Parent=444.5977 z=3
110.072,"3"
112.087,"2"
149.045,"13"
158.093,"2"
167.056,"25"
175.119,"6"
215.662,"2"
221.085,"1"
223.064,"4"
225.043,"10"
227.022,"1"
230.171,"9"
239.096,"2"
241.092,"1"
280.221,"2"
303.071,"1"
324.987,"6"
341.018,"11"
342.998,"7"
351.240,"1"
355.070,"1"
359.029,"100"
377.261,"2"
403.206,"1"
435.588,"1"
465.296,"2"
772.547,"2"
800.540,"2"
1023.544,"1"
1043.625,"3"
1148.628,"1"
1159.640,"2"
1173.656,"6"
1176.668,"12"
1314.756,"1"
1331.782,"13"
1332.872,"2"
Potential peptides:
1) [TMT6plex]-K[TMT6plex]NVENNR (prob. 0.90)
Elemental formula: C50[13C]8H100N16[15N]2O17; Share of listed intensity explained: 16%; Protein: Protein polybromo-1 (PBRM1, Q86U86); Position in protein: 827-833
Matched peaks: 1331.782 [parent], 230.171 [intact tag], 175.119 [y1], 1043.625 [b5], 112.087 [immonium R-NH3], 800.540 [b3], 465.296 [b4^2], 772.547 [a3], 158.093 [y1-NH3], 403.206 [y3], 351.240 [b2^2]

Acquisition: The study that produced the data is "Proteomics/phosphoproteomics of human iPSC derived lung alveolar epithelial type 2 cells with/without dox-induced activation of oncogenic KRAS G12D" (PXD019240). Organism: Homo sapiens. Experimental condition: strain: iPSC line with NKX2-1 GFP and SFTPC tdTomato reporters; material: iPSC-derived alveolar epithelial type 2 cells; genotype: doxycycline-inducible KRAS G12D in AAVS1; extract: whole proteome; tmt mix: doxycycline vs vehicle. Peptides were generated by digestion with trypsin. The peptides were measured on Q Exactive HF-X. Note that fragments of known charge are reported as if singly charged.